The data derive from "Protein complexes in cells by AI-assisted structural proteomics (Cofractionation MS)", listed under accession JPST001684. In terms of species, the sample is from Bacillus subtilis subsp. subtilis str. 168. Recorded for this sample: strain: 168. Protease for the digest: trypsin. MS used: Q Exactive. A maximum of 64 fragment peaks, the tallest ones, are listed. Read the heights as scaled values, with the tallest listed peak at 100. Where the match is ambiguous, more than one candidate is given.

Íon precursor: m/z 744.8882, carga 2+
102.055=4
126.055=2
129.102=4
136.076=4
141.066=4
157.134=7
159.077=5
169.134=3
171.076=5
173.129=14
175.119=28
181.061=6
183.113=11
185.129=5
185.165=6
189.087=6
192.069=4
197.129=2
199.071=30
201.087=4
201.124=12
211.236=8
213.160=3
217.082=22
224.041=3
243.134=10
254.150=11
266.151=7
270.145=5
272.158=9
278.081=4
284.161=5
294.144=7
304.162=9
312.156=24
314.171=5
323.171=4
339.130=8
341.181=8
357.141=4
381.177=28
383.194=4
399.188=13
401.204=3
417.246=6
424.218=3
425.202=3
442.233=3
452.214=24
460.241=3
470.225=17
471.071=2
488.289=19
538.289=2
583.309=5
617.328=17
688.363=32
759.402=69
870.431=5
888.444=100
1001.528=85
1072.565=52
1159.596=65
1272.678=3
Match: ESLSALEAAEAIER 0.90
Elemental formula: C62H105N17O25; Calculated mass: 1487.7468 Da; Precursor mass error: +10.1 ppm; Intensity explained: 80%; Cleavages seen: 12 of 13; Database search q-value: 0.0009; Species: Bacillus subtilis
Assigned peaks:
mz,ion
102.055,a1
141.066,internal-SA-H2O
157.134,internal-AL-CO
159.077,internal-SA
173.129,internal-SL-CO
175.119,y1
183.113,internal-SL-H2O
185.129,internal-AL
189.087,a2
199.071,b2-H2O
201.087,internal-EA
201.124,internal-SL
217.082,b2
243.134,internal-LE
254.150,internal-LSA-H2O
272.158,internal-LSA
304.162,y2
312.156,b3-H2O
314.171,internal-ALE
399.188,b4-H2O
401.204,internal-SALE
417.246,y3
470.225,b5-H2O
488.289,y4
583.309,b6-H2O
617.328,y5
688.363,y6
759.402,y7
870.431,y8-H2O
888.444,y8
1001.528,y9
1072.565,y10
1159.596,y11
1272.678,y12